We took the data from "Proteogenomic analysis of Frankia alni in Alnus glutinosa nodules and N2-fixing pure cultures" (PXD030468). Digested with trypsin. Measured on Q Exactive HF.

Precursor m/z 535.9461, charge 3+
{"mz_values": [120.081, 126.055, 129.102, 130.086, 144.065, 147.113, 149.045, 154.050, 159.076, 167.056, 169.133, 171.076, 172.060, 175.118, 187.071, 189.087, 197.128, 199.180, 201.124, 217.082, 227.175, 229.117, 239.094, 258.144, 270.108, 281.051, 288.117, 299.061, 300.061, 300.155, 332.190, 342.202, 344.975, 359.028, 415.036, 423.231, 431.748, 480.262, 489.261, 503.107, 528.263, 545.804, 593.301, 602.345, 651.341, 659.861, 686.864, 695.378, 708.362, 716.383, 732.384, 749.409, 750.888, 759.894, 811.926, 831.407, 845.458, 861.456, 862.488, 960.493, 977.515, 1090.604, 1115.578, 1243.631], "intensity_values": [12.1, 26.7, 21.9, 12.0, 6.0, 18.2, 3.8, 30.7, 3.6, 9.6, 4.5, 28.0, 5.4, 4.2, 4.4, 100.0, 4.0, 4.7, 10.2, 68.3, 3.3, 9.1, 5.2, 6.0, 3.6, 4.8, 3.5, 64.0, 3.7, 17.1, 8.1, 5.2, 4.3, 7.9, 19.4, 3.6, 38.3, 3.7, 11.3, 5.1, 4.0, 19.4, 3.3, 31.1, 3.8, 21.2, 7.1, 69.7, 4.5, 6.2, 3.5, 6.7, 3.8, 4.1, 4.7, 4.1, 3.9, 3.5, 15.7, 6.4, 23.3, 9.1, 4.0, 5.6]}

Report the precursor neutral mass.
Subtract 1.00728 from the m/z and multiply the result by 3: 1604.816 Da.

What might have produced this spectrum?
SEADLLDIRNFGQK [0.99]

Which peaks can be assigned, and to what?
y1+ 147.113
y3+ 332.190
y5+ 593.301
y6+ 749.409
y7+ 862.488
y7++ 431.748
y8+ 977.515
y8++ 489.261
y9+ 1090.604
y9++ 545.804
y10++ 602.345
y11++ 659.861
y12++ 695.378
y13++ 759.894
b2+ 217.082
b3+ 288.117
y1-H2O+ 129.102
y1-NH3+ 130.086
y2-NH3+ 258.144
y6-NH3+ 732.384
y7-NH3+ 845.458
y7-NH3++ 423.231
y8-NH3+ 960.493
y11-NH3++ 651.341
y12-NH3++ 686.864
y13-H2O++ 750.888
b3-H2O+ 270.108
a2+ 189.087
int. AD-CO 159.076
int. AD 187.071
int. LL-CO 199.180
int. DL-CO 201.124
int. LL 227.175
int. DL 229.117
int. ADL 300.155
int. DLL 342.202
imm. F 120.081

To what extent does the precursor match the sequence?
Calc. m/z 535.9459, error +0.4 ppm.

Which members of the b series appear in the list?
b2 and b3.